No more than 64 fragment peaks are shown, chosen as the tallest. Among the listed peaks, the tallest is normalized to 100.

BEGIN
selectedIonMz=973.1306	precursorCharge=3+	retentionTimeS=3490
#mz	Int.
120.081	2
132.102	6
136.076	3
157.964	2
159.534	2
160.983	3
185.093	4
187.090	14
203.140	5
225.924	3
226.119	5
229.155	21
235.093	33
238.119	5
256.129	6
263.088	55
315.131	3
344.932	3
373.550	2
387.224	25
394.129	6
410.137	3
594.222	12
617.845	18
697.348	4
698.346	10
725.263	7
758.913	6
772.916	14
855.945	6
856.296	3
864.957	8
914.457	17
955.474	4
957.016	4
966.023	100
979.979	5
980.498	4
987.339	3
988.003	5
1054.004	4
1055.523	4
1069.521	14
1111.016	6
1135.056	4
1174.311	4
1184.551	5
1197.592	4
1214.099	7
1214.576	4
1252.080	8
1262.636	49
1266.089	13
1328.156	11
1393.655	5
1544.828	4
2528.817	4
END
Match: MMMPSYMDPRITPTRTPVDFYPSAL
Certainty: very likely
Other contenders: n/a
PTMs: none
Theoretical neutral mass: 2916.3683 Da
Protein match: Protein PRRC2B (PRRC2B, Q5JSZ5)
Protein's organism: Homo sapiens
Ion assignments:
imm F	120.081
y1	132.102
imm Y	136.076
internal-PS	185.093
y2	203.140
a2	235.093
internal-PSA-18	238.119
internal-PSA	256.129
b2	263.088
y4	387.224
b3	394.129
internal-YMD	410.137
internal-PSYMD	594.222
y6	697.348
y17-18(2+)	957.016
y17(2+)	966.023
b8	987.339
b19(2+)	1111.016
b20(2+)	1184.551
y21(2+)	1214.099
y22(2+)	1262.636
b21(2+)	1266.089
y23(2+)	1328.156
b24(2+)	1393.655

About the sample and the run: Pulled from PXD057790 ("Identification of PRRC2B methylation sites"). The analysed material came from Homo sapiens. Conditions of this sample: strain: HEK 293T; extract: chymotrypsin digest. Digestion enzyme: chymotrypsin. Fragmentation by HCD; spectra measured on Q Exactive.